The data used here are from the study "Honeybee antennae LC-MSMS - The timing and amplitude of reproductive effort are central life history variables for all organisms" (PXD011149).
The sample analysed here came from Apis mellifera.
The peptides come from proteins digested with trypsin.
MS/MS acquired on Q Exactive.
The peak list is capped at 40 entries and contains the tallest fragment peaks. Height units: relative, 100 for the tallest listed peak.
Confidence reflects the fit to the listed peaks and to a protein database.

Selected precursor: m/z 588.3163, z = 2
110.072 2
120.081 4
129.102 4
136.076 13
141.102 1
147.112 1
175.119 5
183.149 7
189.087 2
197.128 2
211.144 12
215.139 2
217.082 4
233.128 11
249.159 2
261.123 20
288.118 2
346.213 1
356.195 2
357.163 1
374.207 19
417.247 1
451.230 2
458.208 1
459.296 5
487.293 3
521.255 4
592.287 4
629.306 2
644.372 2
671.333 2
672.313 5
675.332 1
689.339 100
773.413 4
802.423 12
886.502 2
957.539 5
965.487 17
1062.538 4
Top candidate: LPYIPAGMTGR
Confidence: confident
Other possibilities: -
Chemical formula: C53H86N14O14S | Calculated monoisotopic mass: 1174.6169 Da | Matched intensity: 84% | Bonds covered: 7 of 10 | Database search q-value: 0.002 | Organism: Apis mellifera | Order taken from the database: G7-G10
Assigned peaks: 136.076 immonium Y; 175.119 y1; 183.149 a2; 211.144 b2; 233.128 PY-28 internal; 261.123 PY internal; 346.213 a3; 356.195 b3-18; 374.207 b3; 458.208 PAGMT internal; 459.296 a4; 487.293 b4; 521.255 y5; 592.287 y6; 671.333 y7-18; 672.313 y7-17; 689.339 y7; 802.423 y8; 965.487 y9; 1062.538 y10